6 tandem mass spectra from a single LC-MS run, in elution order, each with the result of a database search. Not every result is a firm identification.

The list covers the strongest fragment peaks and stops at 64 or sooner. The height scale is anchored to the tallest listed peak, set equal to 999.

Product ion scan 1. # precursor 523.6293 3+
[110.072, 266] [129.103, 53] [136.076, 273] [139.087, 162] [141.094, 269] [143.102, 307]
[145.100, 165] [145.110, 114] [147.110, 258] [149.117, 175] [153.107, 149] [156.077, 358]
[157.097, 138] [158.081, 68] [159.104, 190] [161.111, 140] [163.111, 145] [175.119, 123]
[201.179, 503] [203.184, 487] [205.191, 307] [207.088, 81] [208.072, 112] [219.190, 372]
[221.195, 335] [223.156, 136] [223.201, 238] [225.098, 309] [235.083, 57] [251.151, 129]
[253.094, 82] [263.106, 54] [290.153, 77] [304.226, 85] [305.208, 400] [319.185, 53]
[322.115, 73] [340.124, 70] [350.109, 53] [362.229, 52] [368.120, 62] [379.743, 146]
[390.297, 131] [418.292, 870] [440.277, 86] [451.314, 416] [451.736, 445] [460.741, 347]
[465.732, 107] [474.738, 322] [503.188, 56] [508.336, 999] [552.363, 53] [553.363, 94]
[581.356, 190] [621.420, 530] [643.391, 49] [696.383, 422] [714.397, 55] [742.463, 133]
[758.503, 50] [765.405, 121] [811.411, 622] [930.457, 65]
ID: (itraq8)-LYDN(deam)HLGK(itraq8)
Reliability: 99%
Lower-ranked matches: nothing close
Precursor mass error: -10.1 ppm
Explained intensity: 40%
Measured neutral mass: 1567.866 Da
Fragment annotation:
[110.072, 266](imm(H)) [129.103, 53](n/a) [136.076, 273](imm(Y)) [139.087, 162](n/a) [141.094, 269](n/a) [143.102, 307](n/a)
[145.100, 165](n/a) [145.110, 114](n/a) [147.110, 258](n/a) [149.117, 175](n/a) [153.107, 149](n/a) [156.077, 358](n/a)
[157.097, 138](n/a) [158.081, 68](n/a) [159.104, 190](n/a) [161.111, 140](n/a) [163.111, 145](n/a) [175.119, 123](n/a)
[201.179, 503](n/a) [203.184, 487](n/a) [205.191, 307](n/a) [207.088, 81](n/a) [208.072, 112](n/a) [219.190, 372](n/a)
[221.195, 335](n/a) [223.156, 136](n/a) [223.201, 238](n/a) [225.098, 309](n/a) [235.083, 57](n/a) [251.151, 129](n/a)
[253.094, 82](n/a) [263.106, 54](n/a) [290.153, 77](n/a) [304.226, 85](n/a) [305.208, 400](n/a) [319.185, 53](n/a)
[322.115, 73](n/a) [340.124, 70](n/a) [350.109, 53](n/a) [362.229, 52](n/a) [368.120, 62](int(DN(deam)H)) [379.743, 146](y4++)
[390.297, 131](a1) [418.292, 870](b1) [440.277, 86](n/a) [451.314, 416](y1) [451.736, 445](n/a) [460.741, 347](n/a)
[465.732, 107](b5-H2O++) [474.738, 322](b5++) [503.188, 56](n/a) [508.336, 999](y2) [552.363, 53](n/a) [553.363, 94](a2)
[581.356, 190](b2) [621.420, 530](y3) [643.391, 49](n/a) [696.383, 422](b3) [714.397, 55](n/a) [742.463, 133](n/a)
[758.503, 50](n/a) [765.405, 121](n/a) [811.411, 622](b4) [930.457, 65](b5-H2O)

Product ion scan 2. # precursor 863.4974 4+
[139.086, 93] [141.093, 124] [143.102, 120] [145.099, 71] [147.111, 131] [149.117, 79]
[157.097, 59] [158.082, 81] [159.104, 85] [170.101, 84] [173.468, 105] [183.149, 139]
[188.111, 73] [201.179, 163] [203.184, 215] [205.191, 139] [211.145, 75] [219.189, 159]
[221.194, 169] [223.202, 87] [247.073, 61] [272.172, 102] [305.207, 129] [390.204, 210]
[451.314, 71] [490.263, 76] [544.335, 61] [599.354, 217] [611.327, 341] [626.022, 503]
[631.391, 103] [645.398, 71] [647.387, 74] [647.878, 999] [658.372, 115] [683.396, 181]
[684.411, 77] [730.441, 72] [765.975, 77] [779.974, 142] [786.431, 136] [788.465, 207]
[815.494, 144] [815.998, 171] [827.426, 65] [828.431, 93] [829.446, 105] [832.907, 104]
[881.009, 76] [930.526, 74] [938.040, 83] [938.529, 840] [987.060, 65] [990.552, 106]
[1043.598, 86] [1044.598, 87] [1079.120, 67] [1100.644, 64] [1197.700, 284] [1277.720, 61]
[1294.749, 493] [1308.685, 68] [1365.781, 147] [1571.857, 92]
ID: (itraq8)-PSRPSK(itraq8)PTVAMDPIAPPGK(itraq8)PQNPR
Reliability: 99%
Lower-ranked matches: nothing close
Precursor mass error: -2.7 ppm
Explained intensity: 60%
Measured neutral mass: 3449.960 Da
Fragment annotation:
[139.086, 93](n/a) [141.093, 124](n/a) [143.102, 120](n/a) [145.099, 71](n/a) [147.111, 131](n/a) [149.117, 79](n/a)
[157.097, 59](n/a) [158.082, 81](n/a) [159.104, 85](n/a) [170.101, 84](n/a) [173.468, 105](n/a) [183.149, 139](int(PI-CO))
[188.111, 73](n/a) [201.179, 163](n/a) [203.184, 215](n/a) [205.191, 139](n/a) [211.145, 75](int(PI)) [219.189, 159](n/a)
[221.194, 169](n/a) [223.202, 87](n/a) [247.073, 61](int(MD)) [272.172, 102](y2) [305.207, 129](n/a) [390.204, 210](n/a)
[451.314, 71](n/a) [490.263, 76](n/a) [544.335, 61](n/a) [599.354, 217](y8++) [611.327, 341](y5) [626.022, 503](b12+++)
[631.391, 103](b6++) [645.398, 71](b3) [647.387, 74](n/a) [647.878, 999](y9++) [658.372, 115](b13+++) [683.396, 181](y10++)
[684.411, 77](n/a) [730.441, 72](b8++) [765.975, 77](n/a) [779.974, 142](b9++) [786.431, 136](n/a) [788.465, 207](y12++)
[815.494, 144](b10++) [815.998, 171](b10++ M+1) [827.426, 65](n/a) [828.431, 93](n/a) [829.446, 105](n/a) [832.907, 104](n/a)
[881.009, 76](b11++) [930.526, 74](n/a) [938.040, 83](n/a) [938.529, 840](b12++) [987.060, 65](b13++) [990.552, 106](n/a)
[1043.598, 86](b14++) [1044.598, 87](n/a) [1079.120, 67](b15++) [1100.644, 64](y7) [1197.700, 284](y8) [1277.720, 61](y9-NH3)
[1294.749, 493](y9) [1308.685, 68](n/a) [1365.781, 147](y10) [1571.857, 92](n/a)

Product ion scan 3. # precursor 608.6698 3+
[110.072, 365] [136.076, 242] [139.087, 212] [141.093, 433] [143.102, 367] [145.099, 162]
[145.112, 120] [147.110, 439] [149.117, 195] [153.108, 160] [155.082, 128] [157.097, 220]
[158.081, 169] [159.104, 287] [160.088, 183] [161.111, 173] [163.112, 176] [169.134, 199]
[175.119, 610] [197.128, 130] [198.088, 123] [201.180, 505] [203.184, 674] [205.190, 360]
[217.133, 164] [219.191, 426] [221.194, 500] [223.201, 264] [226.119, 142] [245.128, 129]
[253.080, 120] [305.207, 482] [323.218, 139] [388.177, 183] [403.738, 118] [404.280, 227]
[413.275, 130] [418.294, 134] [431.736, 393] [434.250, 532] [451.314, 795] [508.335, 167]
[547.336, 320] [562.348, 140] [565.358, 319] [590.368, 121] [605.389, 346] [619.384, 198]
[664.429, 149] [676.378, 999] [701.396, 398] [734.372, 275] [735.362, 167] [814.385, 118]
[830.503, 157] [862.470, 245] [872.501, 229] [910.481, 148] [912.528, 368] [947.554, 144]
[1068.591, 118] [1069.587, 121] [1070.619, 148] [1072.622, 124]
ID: no confident match
Measured neutral mass: 1822.988 Da

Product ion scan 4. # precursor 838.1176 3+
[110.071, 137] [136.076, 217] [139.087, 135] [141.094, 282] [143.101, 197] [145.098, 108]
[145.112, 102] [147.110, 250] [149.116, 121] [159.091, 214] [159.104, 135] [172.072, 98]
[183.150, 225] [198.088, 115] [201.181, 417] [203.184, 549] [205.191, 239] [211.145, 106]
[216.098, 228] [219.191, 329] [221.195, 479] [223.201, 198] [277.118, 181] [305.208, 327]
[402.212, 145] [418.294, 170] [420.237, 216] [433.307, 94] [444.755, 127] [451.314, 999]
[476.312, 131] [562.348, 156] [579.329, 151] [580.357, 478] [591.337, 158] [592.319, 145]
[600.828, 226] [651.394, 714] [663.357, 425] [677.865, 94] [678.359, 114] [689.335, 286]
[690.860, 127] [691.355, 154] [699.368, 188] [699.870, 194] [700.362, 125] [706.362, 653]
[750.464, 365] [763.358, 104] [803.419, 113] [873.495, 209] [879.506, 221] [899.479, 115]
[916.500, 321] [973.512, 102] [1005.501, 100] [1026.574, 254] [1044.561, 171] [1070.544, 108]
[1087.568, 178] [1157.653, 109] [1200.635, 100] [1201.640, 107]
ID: K(itraq8)DDPVTNLNNAFEVAEK(itraq8)
Reliability: 60%
Lower-ranked matches: (itraq8)-KDDPVTNLNNAFEVAEK(itraq8) (25%)
Too few site-determining ions to place the modification firmly.
Taxon: Sus scrofa
Measured neutral mass: 2511.331 Da
Fragment annotation under the best match:
[110.071, 137](n/a) [136.076, 217](n/a) [139.087, 135](n/a) [141.094, 282](n/a) [143.101, 197](n/a) [145.098, 108](n/a)
[145.112, 102](n/a) [147.110, 250](n/a) [149.116, 121](n/a) [159.091, 214](n/a) [159.104, 135](n/a) [172.072, 98](n/a)
[183.150, 225](n/a) [198.088, 115](n/a) [201.181, 417](n/a) [203.184, 549](n/a) [205.191, 239](n/a) [211.145, 106](n/a)
[216.098, 228](n/a) [219.191, 329](n/a) [221.195, 479](n/a) [223.201, 198](n/a) [277.118, 181](n/a) [305.208, 327](n/a)
[402.212, 145](n/a) [418.294, 170](n/a) [420.237, 216](n/a) [433.307, 94](y1-H2O) [444.755, 127](n/a) [451.314, 999](y1)
[476.312, 131](n/a) [562.348, 156](y2-H2O) [579.329, 151](n/a) [580.357, 478](y2) [591.337, 158](n/a) [592.319, 145](n/a)
[600.828, 226](n/a) [651.394, 714](y3) [663.357, 425](b3) [677.865, 94](n/a) [678.359, 114](n/a) [689.335, 286](n/a)
[690.860, 127](n/a) [691.355, 154](n/a) [699.368, 188](b10-H2O++) [699.870, 194](b10-H2O++ M+1) [700.362, 125](n/a) [706.362, 653](n/a)
[750.464, 365](y4) [763.358, 104](n/a) [803.419, 113](n/a) [873.495, 209](n/a) [879.506, 221](y5) [899.479, 115](n/a)
[916.500, 321](y14-H2O++) [973.512, 102](n/a) [1005.501, 100](n/a) [1026.574, 254](y6) [1044.561, 171](n/a) [1070.544, 108](n/a)
[1087.568, 178](n/a) [1157.653, 109](n/a) [1200.635, 100](n/a) [1201.640, 107](n/a)

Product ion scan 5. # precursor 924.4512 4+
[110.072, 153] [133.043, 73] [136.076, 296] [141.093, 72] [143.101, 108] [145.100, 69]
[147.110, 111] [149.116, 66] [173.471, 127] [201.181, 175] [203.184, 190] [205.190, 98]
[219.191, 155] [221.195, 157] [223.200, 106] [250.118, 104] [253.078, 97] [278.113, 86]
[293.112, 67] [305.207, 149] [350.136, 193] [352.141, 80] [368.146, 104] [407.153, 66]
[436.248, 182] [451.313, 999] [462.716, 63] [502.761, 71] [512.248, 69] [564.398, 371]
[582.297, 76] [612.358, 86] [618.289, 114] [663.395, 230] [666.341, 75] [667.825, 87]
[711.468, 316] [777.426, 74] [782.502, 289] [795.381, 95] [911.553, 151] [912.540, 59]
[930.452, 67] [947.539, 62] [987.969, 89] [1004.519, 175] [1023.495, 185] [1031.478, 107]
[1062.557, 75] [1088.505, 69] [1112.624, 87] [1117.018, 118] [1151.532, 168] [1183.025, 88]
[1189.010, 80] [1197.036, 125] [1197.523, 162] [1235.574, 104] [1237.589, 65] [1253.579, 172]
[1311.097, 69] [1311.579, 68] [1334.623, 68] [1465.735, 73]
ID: (itraq8)-MTEEEVETVLAGHEDSNGC(cam)INYEAFLK(itraq8) selected as M+1
Reliability: 90%
Lower-ranked matches: nothing close
Explained intensity: 52%
Taxon: Sus scrofa
Measured neutral mass: 3693.776 Da (M+1 peak)
Fragment annotation:
[110.072, 153](imm(H)) [133.043, 73](imm(C(cam))) [136.076, 296](imm(Y)) [141.093, 72](n/a) [143.101, 108](n/a) [145.100, 69](n/a)
[147.110, 111](n/a) [149.116, 66](n/a) [173.471, 127](n/a) [201.181, 175](n/a) [203.184, 190](n/a) [205.190, 98](n/a)
[219.191, 155](n/a) [221.195, 157](n/a) [223.200, 106](n/a) [250.118, 104](int(NY-CO)) [253.078, 97](n/a) [278.113, 86](int(NY))
[293.112, 67](int(YE)) [305.207, 149](n/a) [350.136, 193](n/a) [352.141, 80](n/a) [368.146, 104](n/a) [407.153, 66](int(NYE))
[436.248, 182](b1) [451.313, 999](y1) [462.716, 63](n/a) [502.761, 71](n/a) [512.248, 69](n/a) [564.398, 371](y2)
[582.297, 76](n/a) [612.358, 86](n/a) [618.289, 114](n/a) [663.395, 230](n/a) [666.341, 75](b3) [667.825, 87](n/a)
[711.468, 316](y3) [777.426, 74](n/a) [782.502, 289](y4) [795.381, 95](b4) [911.553, 151](y5) [912.540, 59](n/a)
[930.452, 67](b14++) [947.539, 62](n/a) [987.969, 89](b15++) [1004.519, 175](n/a) [1023.495, 185](b6) [1031.478, 107](b16++)
[1062.557, 75](n/a) [1088.505, 69](b17++) [1112.624, 87](n/a) [1117.018, 118](b18++) [1151.532, 168](n/a) [1183.025, 88](n/a)
[1189.010, 80](n/a) [1197.036, 125](b19++) [1197.523, 162](n/a) [1235.574, 104](b8-H2O) [1237.589, 65](n/a) [1253.579, 172](b8)
[1311.097, 69](n/a) [1311.579, 68](n/a) [1334.623, 68](b9-H2O) [1465.735, 73](b10)

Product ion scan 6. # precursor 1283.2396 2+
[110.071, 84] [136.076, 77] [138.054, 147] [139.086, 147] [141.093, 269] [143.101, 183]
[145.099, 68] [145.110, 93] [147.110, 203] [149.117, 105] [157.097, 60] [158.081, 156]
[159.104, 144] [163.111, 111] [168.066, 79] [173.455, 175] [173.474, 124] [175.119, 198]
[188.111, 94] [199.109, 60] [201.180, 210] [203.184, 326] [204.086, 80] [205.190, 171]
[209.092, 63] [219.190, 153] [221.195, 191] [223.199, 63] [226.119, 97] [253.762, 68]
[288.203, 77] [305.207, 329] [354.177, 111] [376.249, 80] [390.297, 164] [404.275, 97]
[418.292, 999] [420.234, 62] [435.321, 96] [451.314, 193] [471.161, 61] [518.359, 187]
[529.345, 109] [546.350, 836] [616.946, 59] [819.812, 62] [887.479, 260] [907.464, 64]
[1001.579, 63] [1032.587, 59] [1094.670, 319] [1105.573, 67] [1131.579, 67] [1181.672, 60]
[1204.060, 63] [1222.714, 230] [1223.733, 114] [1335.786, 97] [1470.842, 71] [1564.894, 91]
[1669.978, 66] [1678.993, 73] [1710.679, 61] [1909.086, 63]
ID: (itraq8)-LQPEDITQIQPQQLVLQLR selected as M+1
Reliability: 98%
Lower-ranked matches: nothing close
Explained intensity: 39%
Measured neutral mass: 2564.465 Da (M+1 peak)
Fragment annotation:
[110.071, 84](n/a) [136.076, 77](n/a) [138.054, 147](n/a) [139.086, 147](n/a) [141.093, 269](n/a) [143.101, 183](n/a)
[145.099, 68](n/a) [145.110, 93](n/a) [147.110, 203](n/a) [149.117, 105](n/a) [157.097, 60](n/a) [158.081, 156](n/a)
[159.104, 144](n/a) [163.111, 111](n/a) [168.066, 79](n/a) [173.455, 175](n/a) [173.474, 124](n/a) [175.119, 198](y1)
[188.111, 94](n/a) [199.109, 60](n/a) [201.180, 210](n/a) [203.184, 326](n/a) [204.086, 80](n/a) [205.190, 171](n/a)
[209.092, 63](n/a) [219.190, 153](n/a) [221.195, 191](n/a) [223.199, 63](n/a) [226.119, 97](n/a) [253.762, 68](n/a)
[288.203, 77](y2) [305.207, 329](n/a) [354.177, 111](int(QPQ)) [376.249, 80](n/a) [390.297, 164](a1) [404.275, 97](n/a)
[418.292, 999](b1) [420.234, 62](n/a) [435.321, 96](n/a) [451.314, 193](n/a) [471.161, 61](n/a) [518.359, 187](a2)
[529.345, 109](y4) [546.350, 836](b2) [616.946, 59](n/a) [819.812, 62](n/a) [887.479, 260](b5) [907.464, 64](n/a)
[1001.579, 63](n/a) [1032.587, 59](n/a) [1094.670, 319](y9) [1105.573, 67](n/a) [1131.579, 67](n/a) [1181.672, 60](n/a)
[1204.060, 63](n/a) [1222.714, 230](y10) [1223.733, 114](n/a) [1335.786, 97](y11) [1470.842, 71](n/a) [1564.894, 91](y13)
[1669.978, 66](n/a) [1678.993, 73](n/a) [1710.679, 61](n/a) [1909.086, 63](n/a)

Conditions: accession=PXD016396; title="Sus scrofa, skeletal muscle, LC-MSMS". Source species: Sus scrofa domesticus. Sample conditions: run type: fraction series; strain: Duroc x Landrace x Large White crossbred; material: longissimus dorsi skeletal muscle; multiplexed diets: control (1.31% lysine), lysine deficiency (0.83% lysine), lysine rescue, pooled reference; fraction: 10. The peptides result from digestion with trypsin. Instrument and fragmentation method: Orbitrap Fusion, HCD.